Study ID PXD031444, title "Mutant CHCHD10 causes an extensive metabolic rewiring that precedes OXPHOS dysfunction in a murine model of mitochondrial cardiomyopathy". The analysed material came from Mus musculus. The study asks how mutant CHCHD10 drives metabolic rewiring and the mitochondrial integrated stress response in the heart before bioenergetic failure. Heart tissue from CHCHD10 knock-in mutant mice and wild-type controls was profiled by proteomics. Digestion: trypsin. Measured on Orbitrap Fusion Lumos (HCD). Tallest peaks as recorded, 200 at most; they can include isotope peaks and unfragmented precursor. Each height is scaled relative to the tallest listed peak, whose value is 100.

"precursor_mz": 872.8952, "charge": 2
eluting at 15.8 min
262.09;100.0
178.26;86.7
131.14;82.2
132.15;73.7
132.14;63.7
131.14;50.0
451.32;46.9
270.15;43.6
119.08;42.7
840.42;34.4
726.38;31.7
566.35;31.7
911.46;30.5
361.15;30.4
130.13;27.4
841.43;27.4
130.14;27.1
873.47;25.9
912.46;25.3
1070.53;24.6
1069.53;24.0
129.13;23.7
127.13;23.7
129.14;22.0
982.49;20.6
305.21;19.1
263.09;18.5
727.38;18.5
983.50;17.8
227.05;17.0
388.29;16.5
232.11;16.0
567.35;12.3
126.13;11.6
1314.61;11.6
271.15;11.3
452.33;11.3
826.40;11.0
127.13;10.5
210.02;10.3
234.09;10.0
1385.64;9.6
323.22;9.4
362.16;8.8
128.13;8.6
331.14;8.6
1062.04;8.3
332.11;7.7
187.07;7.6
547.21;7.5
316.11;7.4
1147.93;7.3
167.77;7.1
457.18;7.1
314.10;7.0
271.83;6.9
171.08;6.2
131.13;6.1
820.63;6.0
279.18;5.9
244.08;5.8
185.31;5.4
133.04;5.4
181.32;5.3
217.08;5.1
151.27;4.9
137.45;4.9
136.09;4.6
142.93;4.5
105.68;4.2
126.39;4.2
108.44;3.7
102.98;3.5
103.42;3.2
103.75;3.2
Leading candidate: TC(cam)VADESAANC(cam)DK(tmtpro) (confidence 0.99)
Molecular formula: C62[13C]7H114N18[15N]2O28S2; Precursor mass error: +1.7 ppm; Bonds covered: 10 of 12; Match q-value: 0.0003; Source protein: Albumin (Alb, P07724); Residues: 76-88; Precursor neutral mass: 1743.776 Da; Residues whose order the peaks leave open: T1-C2, A4-D5
Marked peaks: 126.13 is tag reporter; 127.13 is tag reporter; 127.13 is tag reporter; 128.13 is tag reporter; 129.13 is tag reporter; 129.14 is tag reporter; 130.13 is tag reporter; 130.14 is tag reporter; 131.13 is tag reporter; 131.14 is tag reporter; 131.14 is tag reporter; 132.14 is tag reporter; 132.15 is tag reporter; 133.04 is imm(C(cam)); 187.07 is internal AD; 217.08 is internal ES; 234.09 is a2; 244.08 is b2-18; 262.09 is b2; 263.09 is b2 13C; 305.21 is cleaved tag; 314.10 is internal DES-18; 316.11 is internal ADE; 331.14 is internal C(cam)VA; 332.11 is internal DES; 361.15 is b3; 362.16 is b3 13C; 451.32 is y1; 452.33 is y1 13C; 547.21 is b5; 566.35 is y2; 567.35 is y2 13C; 726.38 is y3; 727.38 is y3 13C; 840.42 is y4; 841.43 is y4 13C; 911.46 is y5; 912.46 is y5 13C; 982.49 is y6; 983.50 is y6 13C; 1069.53 is y7; 1070.53 is y7 13C